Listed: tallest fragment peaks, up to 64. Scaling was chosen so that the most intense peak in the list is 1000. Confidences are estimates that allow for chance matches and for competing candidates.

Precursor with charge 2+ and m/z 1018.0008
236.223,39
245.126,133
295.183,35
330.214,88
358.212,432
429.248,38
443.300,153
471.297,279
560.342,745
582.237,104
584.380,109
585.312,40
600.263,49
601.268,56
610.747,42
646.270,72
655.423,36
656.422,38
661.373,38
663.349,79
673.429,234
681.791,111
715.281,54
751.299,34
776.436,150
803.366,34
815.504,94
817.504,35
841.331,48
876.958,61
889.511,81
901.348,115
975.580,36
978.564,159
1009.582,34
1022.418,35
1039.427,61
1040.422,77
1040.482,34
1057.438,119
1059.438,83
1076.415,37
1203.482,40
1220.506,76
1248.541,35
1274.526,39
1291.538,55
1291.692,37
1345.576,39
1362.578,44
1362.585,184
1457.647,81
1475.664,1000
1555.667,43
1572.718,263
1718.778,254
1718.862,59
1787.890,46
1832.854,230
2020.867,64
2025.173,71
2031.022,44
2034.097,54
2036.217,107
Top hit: GGLENEDADGVYAALPFLIA
Match confidence: confident, 99%
Close rivals: -
Chemical formula: C92H139N21O31
Error: -3.7 ppm
Protein match: Glutamate synthase [NADPH] small chain (gltD, P09832)
Protein positions: 247-266
Termini: one end was not made by the enzyme
Residues the ladder does not order: G1-E6, A8-D9, G10-V11, F17-L18, I19-A20
Ion assignments: 560.342 y5+, 673.429 y6+, 815.504 y8+, 978.564 y9+, 600.263 b6+, 715.281 b7+, 901.348 b9+, 1057.438 b11+, 1220.506 b12+, 1291.538 b13+, 1362.578 b14+, 1475.664 b15+, 1572.718 b16+, 1832.854 b18+, 1039.427 b11-H2O+, 1040.422 b11-NH3+, 1203.482 b12-NH3+, 1274.526 b13-NH3+, 1457.647 b15-H2O+, 1555.667 b16-NH3+, 245.126 internal PF, 358.212 internal LPF, 429.248 internal ALPF, 471.297 internal LPFL

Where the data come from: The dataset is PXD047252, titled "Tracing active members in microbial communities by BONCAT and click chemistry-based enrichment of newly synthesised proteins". Species listed for the study: Saccharomyces cerevisiae and Escherichia coli str. K-12 substr. W3110. The study develops a workflow to enrich newly synthesised proteins labelled by BONCAT (azidohomoalanine) using click chemistry and streptavidin affinity capture for metaproteomics. It was tested on a mixture of AHA-labelled E. coli shifted from glucose to lactose and unlabelled yeast. It was then applied to a laboratory biogas reactor community shifted from glucose to ethanol. Conditions of this sample: extract: newly synthesised protein eluate (amino acid-blocked streptavidin beads). The sample was digested using trypsin. Acquisition instrument: Bruker Daltonics timsTOF series.